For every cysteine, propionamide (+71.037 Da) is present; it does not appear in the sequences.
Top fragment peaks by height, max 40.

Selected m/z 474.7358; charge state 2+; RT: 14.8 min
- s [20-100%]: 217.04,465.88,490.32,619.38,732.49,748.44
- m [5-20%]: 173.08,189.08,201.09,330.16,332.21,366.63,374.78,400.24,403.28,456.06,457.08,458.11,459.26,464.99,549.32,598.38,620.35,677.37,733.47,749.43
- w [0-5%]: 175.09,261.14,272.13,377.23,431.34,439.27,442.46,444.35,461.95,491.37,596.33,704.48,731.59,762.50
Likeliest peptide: SELESAAGGK - 0.99
Mods: none
Monoisotopic mass: 947.4560 Da
Precursor mass error: +1.1 ppm
Share of listed intensity explained: 57%
Bond coverage: 6 of 9
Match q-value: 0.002
Precursor neutral mass: 947.457 Da
Peak annotations: 189.08: a2; 217.04: b2; 261.14: y3; 330.16: b3; 332.21: y4; 403.28: y5; 459.26: b4; 465.88: precursor-H2O^2; 490.32: y6; 491.37: y6 13C; 619.38: y7; 620.35: y7 13C; 732.49: y8; 733.47: y8 13C

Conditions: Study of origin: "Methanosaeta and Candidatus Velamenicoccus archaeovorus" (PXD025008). The sample: run type: fraction series; organism: Methanosaeta and Candidatus Velamenicoccus archaeovorus (enrichment culture); material: cells; medium: methanogenic medium with limonene as carbon source; fraction: gel slice 02. The peptides result from digestion with trypsin. Fragment spectra were generated by CID and measured on LTQ Orbitrap Velos. Fragments were measured at unit resolution, so match them within 0.5 m/z.